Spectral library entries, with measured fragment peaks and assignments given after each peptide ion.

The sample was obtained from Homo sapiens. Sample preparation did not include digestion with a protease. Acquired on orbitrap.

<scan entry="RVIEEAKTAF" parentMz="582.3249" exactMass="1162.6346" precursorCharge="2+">
<mz_values>84.04 84.08 86.10 91.06 101.07 102.06 104.05 110.07 112.09 119.05 120.08 127.09 129.10 136.08 138.09 145.10 151.09 155.08 155.12 157.11 165.05 166.09 167.12 169.13 170.29 171.15 173.09 182.08 185.13 191.10 191.12 199.14 221.13 223.11 237.12 239.15 241.09 256.18 283.08 297.22 301.19 338.17 341.26 369.26 372.22 399.27 404.09 413.74 424.73 440.26 441.76 442.26 446.75 448.17 449.26 450.27 454.68 466.27 476.78 498.30 537.29 544.71 551.21 559.32 559.72 599.35 610.32 627.35 670.38 680.38 681.35 698.38 715.41 790.34 809.45 826.48 843.49 865.49 880.52 883.50 891.51 899.52 909.51 927.52 953.42 953.56 970.57 980.56 998.56 999.41 1016.56 1070.41 1100.41 1145.63 1163.64</mz_values>
<intensity_values>6.4 53.5 12.9 1.2 3.5 4.9 2.6 4.0 1.3 1.1 14.6 2.1 63.9 37.8 1.1 17.8 1.6 6.0 5.4 3.4 8.7 22.4 6.1 1.4 1.0 19.1 32.8 12.5 4.8 1.2 1.5 4.4 1.9 1.8 15.8 2.5 1.1 1.3 2.2 1.3 1.8 3.7 1.2 4.7 1.4 8.1 6.2 2.1 1.9 2.0 1.3 2.8 2.5 1.2 2.4 7.3 1.7 3.2 2.4 11.1 2.3 4.3 1.1 1.6 1.5 7.3 2.5 47.0 12.9 2.3 2.4 65.5 63.3 1.8 6.8 98.7 1.9 76.5 3.0 2.0 34.5 2.4 40.2 58.2 2.2 8.7 13.5 23.0 42.8 4.2 5.2 3.5 3.5 4.7 100.0</intensity_values>
<label>"imm E-H2O" "imm K-NH3" "imm L/I" "" "" "imm E" "" "" "imm R-NH3" "" "imm F" "" "" "" "" "internal TA-CO" "" "internal TA-H2O" "" "" "" "y1" "" "" "" "" "internal TA" "" "" "" "" "" "" "" "y2" "b2-NH3" "" "b2" "" "" "internal AKT" "y3" "a3" "b3" "internal AKTA" "" "" "b7++" "" "" "" "" "" "" "" "" "" "y4" "" "b4" "" "" "" "" "" "a5" "b5-NH3" "b5" "a6" "b6-H2O" "b6-NH3" "b6" "" "" "b7-NH3" "b7" "" "" "" "" "" "" "b8-H2O" "b8" "" "" "a9" "b9-H2O" "b9" "" "" "" "" "" "p"</label>
</scan>
Probability: 0.99

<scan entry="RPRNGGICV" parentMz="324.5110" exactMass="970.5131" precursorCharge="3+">
<mz_values>72.08 74.06 76.02 84.05 84.08 86.10 90.06 110.07 112.05 112.09 113.04 115.09 116.07 118.09 120.08 129.10 130.06 132.10 136.08 139.12 157.11 158.06 159.09 161.09 166.09 175.09 204.07 218.79 221.09 226.89 234.07 246.81 254.16 261.91 262.65 263.89 277.10 278.10 279.03 291.17 296.00 299.68 327.69 328.19 343.00 353.71 375.73 383.22 383.71 388.70 398.21 405.21 441.25 441.74 450.26 507.28 579.31 610.35 621.32 638.34 647.33 654.35 664.38 682.39 693.36 698.34 710.39 723.44 724.40 739.41 751.40 751.43 767.40 783.44 793.42 794.42 810.44 820.45 826.45 837.43 854.46 918.13 970.52</mz_values>
<intensity_values>64.5 4.4 14.8 1.0 3.8 25.3 23.9 1.9 1.5 2.6 1.0 3.1 1.0 28.4 2.0 3.4 20.4 1.3 1.0 22.0 3.0 4.8 1.1 2.2 1.1 3.5 1.1 1.1 6.6 1.2 1.4 1.6 2.7 2.5 1.6 1.2 7.0 58.7 1.7 1.3 3.0 3.4 1.1 2.5 3.7 5.0 2.3 3.7 5.2 1.5 1.8 3.3 7.1 5.2 1.4 1.5 1.5 13.0 11.0 45.0 1.8 1.6 23.7 17.1 1.5 1.6 8.3 100.0 1.3 7.2 2.7 21.8 31.6 56.2 51.4 1.2 51.9 9.6 34.8 4.4 37.7 1.3 18.7</intensity_values>
<label>"imm V" "" "" "" "" "imm L/I" "" "" "" "imm R-NH3" "" "" "" "y1" "" "" "" "" "" "" "" "" "" "" "" "" "" "" "y2" "" "" "" "b2" "" "b4++" "" "" "" "" "b5++" "" "" "" "" "" "" "" "" "" "" "" "" "" "" "" "b4-NH3" "" "a6" "b6-NH3" "b6" "" "" "" "" "" "" "" "a7" "" "" "" "b7" "" "" "" "" "" "" "a8" "b8-NH3" "b8" "" ""</label>
</scan>
Probability: 0.99

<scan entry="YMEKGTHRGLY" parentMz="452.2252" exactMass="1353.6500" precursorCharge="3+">
<mz_values>102.05 104.05 107.05 110.07 112.09 115.09 116.07 119.05 120.08 129.10 132.10 135.07 136.08 141.10 143.12 147.04 157.10 157.11 165.05 174.09 182.08 185.09 195.11 213.09 216.13 219.11 219.90 222.12 233.10 240.13 243.13 261.09 267.12 283.14 288.14 295.11 323.18 338.19 338.68 346.70 395.23 403.74 407.72 416.75 423.22 426.25 437.22 440.24 444.23 508.28 511.27 512.29 514.77 561.32 569.29 571.31 589.33 622.34 633.35 641.33 645.34 675.37 699.38 700.36 718.38 746.39 747.41 748.37 759.43 771.38 785.42 786.41 787.44 797.41 803.41 815.44 833.47 839.42 845.43 861.47 913.49 931.51 982.52 1010.51 1024.54 1042.54 1060.54 1145.59 1155.57 1173.58 1191.59 1354.64</mz_values>
<intensity_values>2.5 6.0 2.4 4.3 1.7 1.3 5.3 6.6 4.9 33.7 6.4 1.3 100.0 2.1 2.4 2.6 5.7 1.8 7.6 1.2 10.7 4.9 1.1 3.2 1.1 29.4 1.8 1.1 4.9 8.7 1.2 2.7 17.2 1.2 2.3 2.5 2.2 1.3 1.5 3.6 1.0 2.2 1.2 16.6 3.6 1.3 1.3 3.3 5.9 6.2 2.0 1.5 3.0 2.4 1.1 1.2 1.7 1.5 2.6 1.2 12.0 5.8 1.1 2.1 2.9 5.8 1.5 6.0 1.2 4.2 2.6 1.4 1.3 1.2 49.6 23.0 6.0 13.5 6.4 6.8 9.7 31.2 6.3 8.0 2.3 25.5 18.7 6.8 3.3 10.7 42.4 29.2</intensity_values>
<label>"imm E" "imm M" "" "imm H" "imm R-NH3" "" "" "" "" "" "" "" "imm Y" "" "" "" "" "" "" "" "y1" "" "" "" "" "" "" "" "internal ME-CO" "" "" "internal ME" "a2" "" "" "b2" "y5++" "" "" "" "" "" "" "" "" "" "" "" "" "y4" "" "" "" "" "" "" "" "" "" "" "y5" "" "" "" "" "y6" "" "" "" "" "" "" "" "" "y7" "" "" "" "" "" "y8-H2O" "y8" "" "" "" "y9-H2O" "y9" "a10" "b10-H2O" "b10" "y10" ""</label>
</scan>
Probability: 0.99